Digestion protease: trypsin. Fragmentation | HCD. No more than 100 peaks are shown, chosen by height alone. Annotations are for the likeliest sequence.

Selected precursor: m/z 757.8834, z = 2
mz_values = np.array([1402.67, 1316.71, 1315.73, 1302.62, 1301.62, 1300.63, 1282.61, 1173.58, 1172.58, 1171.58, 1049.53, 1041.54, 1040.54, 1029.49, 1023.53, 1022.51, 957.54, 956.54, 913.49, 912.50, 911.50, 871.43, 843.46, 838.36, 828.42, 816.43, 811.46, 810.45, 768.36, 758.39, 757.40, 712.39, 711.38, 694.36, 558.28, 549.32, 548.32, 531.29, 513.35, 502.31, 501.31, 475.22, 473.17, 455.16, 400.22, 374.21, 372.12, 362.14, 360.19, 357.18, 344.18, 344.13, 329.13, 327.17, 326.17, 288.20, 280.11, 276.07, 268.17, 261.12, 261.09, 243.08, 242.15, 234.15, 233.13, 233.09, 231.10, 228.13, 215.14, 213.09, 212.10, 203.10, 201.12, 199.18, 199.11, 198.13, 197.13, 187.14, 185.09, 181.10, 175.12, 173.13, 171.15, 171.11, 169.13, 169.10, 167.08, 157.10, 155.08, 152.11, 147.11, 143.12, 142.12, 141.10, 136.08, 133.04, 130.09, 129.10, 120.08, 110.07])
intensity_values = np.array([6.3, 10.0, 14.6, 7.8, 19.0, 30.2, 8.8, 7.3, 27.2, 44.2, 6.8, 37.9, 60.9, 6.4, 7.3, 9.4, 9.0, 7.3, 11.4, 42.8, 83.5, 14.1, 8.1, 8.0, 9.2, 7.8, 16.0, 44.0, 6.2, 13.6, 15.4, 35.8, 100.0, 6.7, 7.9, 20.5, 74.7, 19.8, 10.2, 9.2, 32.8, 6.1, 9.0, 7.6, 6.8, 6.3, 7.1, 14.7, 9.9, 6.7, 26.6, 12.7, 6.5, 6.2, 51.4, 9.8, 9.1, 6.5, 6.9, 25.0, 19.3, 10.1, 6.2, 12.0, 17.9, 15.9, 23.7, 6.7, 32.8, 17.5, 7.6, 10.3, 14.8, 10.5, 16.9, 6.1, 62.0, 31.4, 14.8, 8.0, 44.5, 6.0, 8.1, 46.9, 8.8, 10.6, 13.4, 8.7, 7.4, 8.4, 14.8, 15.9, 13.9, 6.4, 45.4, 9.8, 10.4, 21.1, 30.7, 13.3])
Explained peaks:
mz,ion
175.12,y1 +R
288.20,y2 +I
548.32,y4 +PY
711.38,y5 +Y
810.45,y6 +V
911.50,y7 +T
1040.54,y8 +E
1171.58,y9 +M
1300.63,y10 +E
215.14,b2 +LT
344.18,b3 +E
475.22,b4 +M
531.29,y4-NH3
694.36,y5-NH3
1282.61,y10-H2O
197.13,b2-H2O
326.17,b3-H2O
187.14,a2
173.13,int(TV-CO)
201.12,int(TV)
203.10,int(TE-CO)
213.09,int(TE-H2O)
231.10,int(TE)
233.09,int(EM-CO)
233.13,int(YP-CO)
243.08,int(EM-H2O)
261.09,int(EM)
261.12,int(YP)
344.13,int(TEM-H2O)
360.19,int(VYP)
362.14,int(TEM)
374.21,int(PYI)
136.08,imm. Y
198.13,b2-H2O isotope
327.17,b3-H2O isotope
549.32,y4 isotope
712.39,y5 isotope
811.46,y6 isotope
912.50,y7 isotope
1041.54,y8 isotope
1172.58,y9 isotope
1173.58,y9 2nd isotope
1301.62,y10 isotope
1302.62,y10 2nd isotope
Rank 1: LTEMETVYPYIR
Certainty: almost certain, 99%
Close rivals: nothing close
PTMs: none
Molecular formula: C69H107N15O21S
Precursor error: +2.4 ppm
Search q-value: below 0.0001